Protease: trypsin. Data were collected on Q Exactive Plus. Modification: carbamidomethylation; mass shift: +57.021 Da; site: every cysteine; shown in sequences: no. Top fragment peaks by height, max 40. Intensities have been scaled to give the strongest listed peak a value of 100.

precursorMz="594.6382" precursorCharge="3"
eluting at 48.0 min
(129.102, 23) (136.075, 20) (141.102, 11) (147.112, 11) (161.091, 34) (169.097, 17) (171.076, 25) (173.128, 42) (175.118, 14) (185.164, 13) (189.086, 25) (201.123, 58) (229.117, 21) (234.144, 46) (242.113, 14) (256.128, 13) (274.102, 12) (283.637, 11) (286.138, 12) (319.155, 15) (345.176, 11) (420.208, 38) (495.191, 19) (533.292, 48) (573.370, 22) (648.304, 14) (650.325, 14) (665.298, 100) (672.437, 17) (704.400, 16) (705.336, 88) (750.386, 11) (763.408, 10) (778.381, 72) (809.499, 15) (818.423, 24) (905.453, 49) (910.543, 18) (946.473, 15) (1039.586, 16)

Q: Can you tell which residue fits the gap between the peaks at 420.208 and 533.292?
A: Gap 113.084: leucine or isoleucine (L/I), residue mass 113.084.

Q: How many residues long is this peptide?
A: Residues: 18.

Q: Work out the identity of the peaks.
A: {"y1-H2O": 129.102, "y1": 147.112, "internal-SL-CO": 173.128, "internal-SL": 201.123, "internal-DL": 229.117, "y2": 234.144, "internal-GES": 274.102, "internal-LGD": 286.138, "y3-H2O": 345.176, "y4": 420.208, "b5": 495.191, "y5": 533.292, "b7": 665.298, "y7": 705.336, "a8": 750.386, "b8": 778.381, "y8": 818.423, "y9": 905.453, "b10-H2O": 946.473}

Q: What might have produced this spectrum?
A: ADHGNVALVSLGDLGESK
Confidence: confident

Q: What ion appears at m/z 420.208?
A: The ion y4 accounts for m/z 420.208: the last 4 residues (GESK), charge 1+.

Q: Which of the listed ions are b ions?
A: b5, b7 and b8.

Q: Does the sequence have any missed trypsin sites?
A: Zero missed sites.

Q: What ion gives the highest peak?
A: Peak m/z 665.298 -> b7: the first 7 residues (ADHGNVA), charge 1+.